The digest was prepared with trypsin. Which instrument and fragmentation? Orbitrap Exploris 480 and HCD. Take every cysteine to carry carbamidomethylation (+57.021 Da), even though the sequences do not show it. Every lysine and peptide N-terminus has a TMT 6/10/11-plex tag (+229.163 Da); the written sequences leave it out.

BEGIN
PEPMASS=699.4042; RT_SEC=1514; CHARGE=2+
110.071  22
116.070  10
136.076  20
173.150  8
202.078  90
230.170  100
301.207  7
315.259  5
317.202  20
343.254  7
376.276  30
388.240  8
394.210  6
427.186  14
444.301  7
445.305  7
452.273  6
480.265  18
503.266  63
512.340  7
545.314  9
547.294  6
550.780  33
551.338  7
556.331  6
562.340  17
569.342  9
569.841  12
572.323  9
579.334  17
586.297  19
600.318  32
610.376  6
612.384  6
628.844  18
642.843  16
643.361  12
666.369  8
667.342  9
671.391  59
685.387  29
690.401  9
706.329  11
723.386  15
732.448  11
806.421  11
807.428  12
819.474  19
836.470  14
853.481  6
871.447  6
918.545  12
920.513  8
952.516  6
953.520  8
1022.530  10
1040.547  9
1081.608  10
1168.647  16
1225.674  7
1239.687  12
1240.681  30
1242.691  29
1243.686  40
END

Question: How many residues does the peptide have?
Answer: Its length is 9 residues.

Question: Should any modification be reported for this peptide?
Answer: The answer is no.

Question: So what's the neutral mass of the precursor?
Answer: In daltons, 1396.794, from (m/z − 1.00728) × 2.

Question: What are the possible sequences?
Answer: SYVSGIGEK
Assignment confidence: secure, 99%
Other contenders: -

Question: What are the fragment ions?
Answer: y1 (376.276), y3 (562.340), y5 (732.448), y6 (819.474), y7 (918.545), y8 (1081.608), b1 (317.202), b2 (480.265), b3 (579.334), b4 (666.369), b5 (723.386), b6 (836.470), b8 (1022.530), y3-NH3 (545.314), a2 (452.273), a3 (551.338), parent-H2O²⁺ (690.401), immonium Y (136.076), intact tag (230.170)

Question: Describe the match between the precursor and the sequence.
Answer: A theoretical m/z of 699.4057 puts the error at -2.1 ppm.